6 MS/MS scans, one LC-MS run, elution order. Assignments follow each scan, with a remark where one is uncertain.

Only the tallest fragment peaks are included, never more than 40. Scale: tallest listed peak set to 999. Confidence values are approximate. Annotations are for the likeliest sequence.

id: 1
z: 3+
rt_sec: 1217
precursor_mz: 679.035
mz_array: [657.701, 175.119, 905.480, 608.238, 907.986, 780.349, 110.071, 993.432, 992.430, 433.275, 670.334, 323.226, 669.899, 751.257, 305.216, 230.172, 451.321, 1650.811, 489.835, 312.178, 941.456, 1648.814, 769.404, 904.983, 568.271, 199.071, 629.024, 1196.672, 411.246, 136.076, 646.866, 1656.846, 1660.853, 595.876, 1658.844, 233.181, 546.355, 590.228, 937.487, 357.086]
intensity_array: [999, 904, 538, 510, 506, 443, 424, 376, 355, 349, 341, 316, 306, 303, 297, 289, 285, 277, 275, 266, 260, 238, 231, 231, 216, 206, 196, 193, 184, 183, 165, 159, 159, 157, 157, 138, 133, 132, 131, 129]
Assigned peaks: y1 175.119, y6-CH4SO 780.349, y8-CH4SO isotope 993.432, y8-CH4SO 992.430, b1 433.275, whole tag 305.216, b3^2 489.835, y4 568.271, imm Y 136.076, b5^2 595.876, b2 546.355
Hits: {"[+304.2071]-QIK[+304.2071]PDM[+15.9949]ETYER via the M+1 peak": "very strong"}
Elemental formula: C76[13C]14H146N18[15N]4O28S; Monoisotopic mass: 2033.0749 Da; Bond coverage: 6 of 10

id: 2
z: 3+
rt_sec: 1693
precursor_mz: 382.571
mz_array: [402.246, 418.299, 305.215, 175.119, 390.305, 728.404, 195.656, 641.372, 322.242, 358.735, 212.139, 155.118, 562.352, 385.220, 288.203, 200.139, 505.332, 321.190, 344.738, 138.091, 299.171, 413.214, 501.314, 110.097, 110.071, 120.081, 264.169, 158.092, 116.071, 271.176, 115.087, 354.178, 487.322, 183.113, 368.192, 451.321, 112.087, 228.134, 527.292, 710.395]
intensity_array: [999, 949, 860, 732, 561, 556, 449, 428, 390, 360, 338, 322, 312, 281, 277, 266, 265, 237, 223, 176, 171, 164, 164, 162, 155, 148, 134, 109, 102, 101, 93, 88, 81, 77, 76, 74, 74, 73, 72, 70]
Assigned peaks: y3 402.246, b1 418.299, whole tag 305.215, y1 175.119, a1 390.305, y7 728.404, y6 641.372, T[-18.0106]V-CO internal 155.118, b3 562.352, y3-NH3 385.220, y2 288.203, NI-CO internal 200.139, b2 505.332, y6^2 321.190, y4 501.314, y1-NH3 158.092, y2-NH3 271.176, GT[-18.0106]VN internal 354.178, b2-H2O 487.322, T[-18.0106]V internal 183.113, imm R-NH3 112.087, NI internal 228.134, y7-H2O 710.395
Hits: {"[+304.2071]-ISGT[-18.0106]VNIR": "strong"}
Elemental formula: C44[13C]7H89N13[15N]2O14; Monoisotopic mass: 1144.6889 Da; Bond coverage: 7 of 7

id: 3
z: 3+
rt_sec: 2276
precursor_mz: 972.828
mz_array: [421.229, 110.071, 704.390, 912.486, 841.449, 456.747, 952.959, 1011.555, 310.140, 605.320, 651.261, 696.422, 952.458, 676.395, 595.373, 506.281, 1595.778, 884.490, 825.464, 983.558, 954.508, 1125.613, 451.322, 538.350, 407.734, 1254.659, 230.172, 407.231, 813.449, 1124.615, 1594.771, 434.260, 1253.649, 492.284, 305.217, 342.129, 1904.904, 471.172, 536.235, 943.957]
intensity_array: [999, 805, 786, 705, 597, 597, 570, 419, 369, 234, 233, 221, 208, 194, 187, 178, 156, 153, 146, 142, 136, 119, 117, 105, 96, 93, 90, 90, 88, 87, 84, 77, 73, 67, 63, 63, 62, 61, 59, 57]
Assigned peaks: b6^2 421.229, imm H 110.071, b5 704.390, b7 912.486, b6 841.449, b7^2 456.747, y15^2 isotope 952.959, b8 1011.555, PPD internal 310.140, b4 605.320, PPDPED internal 651.261, y4 696.422, y15^2 952.458, a5 676.395, y3 595.373, b8^2 506.281, y12 isotope 1595.778, a7 884.490, y5 825.464, a8 983.558, y6 954.508, y8 isotope 1125.613, y1 451.322, y2 538.350, y9 isotope 1254.659, a6 813.449, y8 1124.615, y12 1594.771, b1 434.260, y9 1253.649, whole tag 305.217, DPE internal 342.129, PEDE internal 471.172, PPDPE internal 536.235
Hits: {"[+304.2071]-EGGGVHAVPPDPEDEGLEETGSK[+304.2071] via the M+2 peak": "very strong"}
Elemental formula: C112[13C]14H198N28[15N]4O46; Monoisotopic mass: 2913.4489 Da; Bond coverage: 15 of 22

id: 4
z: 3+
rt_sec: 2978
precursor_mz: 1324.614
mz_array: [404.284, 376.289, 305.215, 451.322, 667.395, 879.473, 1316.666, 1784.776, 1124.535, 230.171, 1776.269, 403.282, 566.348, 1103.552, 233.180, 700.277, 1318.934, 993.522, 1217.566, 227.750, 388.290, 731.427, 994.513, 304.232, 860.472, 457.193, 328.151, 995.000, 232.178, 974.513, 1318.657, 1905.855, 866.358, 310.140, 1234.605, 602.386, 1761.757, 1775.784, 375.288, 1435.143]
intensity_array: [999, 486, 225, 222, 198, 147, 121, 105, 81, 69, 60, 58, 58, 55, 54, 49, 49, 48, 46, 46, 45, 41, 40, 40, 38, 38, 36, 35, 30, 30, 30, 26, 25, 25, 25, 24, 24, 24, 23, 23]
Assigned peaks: b1 404.284, a1 376.289, whole tag 305.215, y1 451.322, y3 667.395, y5 879.473, y9 1316.666, y16^2 1124.535, y2 566.348, b7 1103.552, PTEENE internal 700.277, y6 993.522, y18^2 1217.566, b4 731.427, y14^2 994.513, b5 860.472, PTEE internal 457.193, PTE internal 328.151, b6 974.513, PTE-H2O internal 310.140, b8 1234.605, b3 602.386, y28-NH3^2 1775.784
Hits: {"[+304.2071]-VPTEENEMSSEADMEC[+57.0215]LNQRPPENPDTDK[+304.2071] via the M+1 peak": "weak", "[+304.2071]-VPTEENEMSSEADMEC[+57.0215]LN[+0.9840]QRPPENPDTDK[+304.2071]": "very weak"}

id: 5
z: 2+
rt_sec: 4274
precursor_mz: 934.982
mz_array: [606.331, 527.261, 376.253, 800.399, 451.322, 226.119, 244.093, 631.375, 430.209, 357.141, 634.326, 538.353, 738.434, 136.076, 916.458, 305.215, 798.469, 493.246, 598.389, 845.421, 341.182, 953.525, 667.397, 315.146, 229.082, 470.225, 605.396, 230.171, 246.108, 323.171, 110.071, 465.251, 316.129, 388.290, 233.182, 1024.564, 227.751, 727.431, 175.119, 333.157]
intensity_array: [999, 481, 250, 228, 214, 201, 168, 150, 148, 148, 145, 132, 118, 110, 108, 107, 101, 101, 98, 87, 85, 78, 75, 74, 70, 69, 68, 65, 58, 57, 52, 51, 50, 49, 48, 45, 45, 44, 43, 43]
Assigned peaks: y4 527.261, b1 376.253, b4 631.375, y3 430.209, imm Y 136.076, whole tag 305.215, y2-H2O 315.146, PPQ internal 323.171, y2-NH3 316.129, y2 333.157
Hits: {"[+304.2071]-APGTPTYSYVPPQW via the M+1 peak": "moderate"}

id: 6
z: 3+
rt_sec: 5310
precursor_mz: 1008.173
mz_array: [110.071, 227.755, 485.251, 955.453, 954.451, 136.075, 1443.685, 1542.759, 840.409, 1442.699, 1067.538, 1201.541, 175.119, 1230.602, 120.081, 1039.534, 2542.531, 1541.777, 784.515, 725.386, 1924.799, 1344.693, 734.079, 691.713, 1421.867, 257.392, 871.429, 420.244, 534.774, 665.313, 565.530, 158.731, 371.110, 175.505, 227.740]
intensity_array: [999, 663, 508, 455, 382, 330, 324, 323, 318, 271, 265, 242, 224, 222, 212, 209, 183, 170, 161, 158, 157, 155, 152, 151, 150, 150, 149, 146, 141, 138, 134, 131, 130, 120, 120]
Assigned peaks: imm H 110.071, y3 485.251, b6 isotope 955.453, b6 954.451, imm Y 136.075, b5 840.409, y12 1442.699, b7 1067.538, y10 1201.541, y1 175.119, b8 1230.602, imm F 120.081, y13 1541.777, b4 725.386, y7 871.429, b1 420.244
Hits: {"[+304.2071]-DGTFDNIYLHVQISNESAIDFYR via the M+1 peak": "very strong"}
Elemental formula: C130[13C]7H202N32[15N]2O43; Monoisotopic mass: 3020.4841 Da; Bond coverage: 12 of 22

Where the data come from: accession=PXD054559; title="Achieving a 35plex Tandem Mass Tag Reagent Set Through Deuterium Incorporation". The sample comes from Homo sapiens. The sample: material: cells. Proteins were subjected to digestion with trypsin. Spectra were acquired by HCD fragmentation.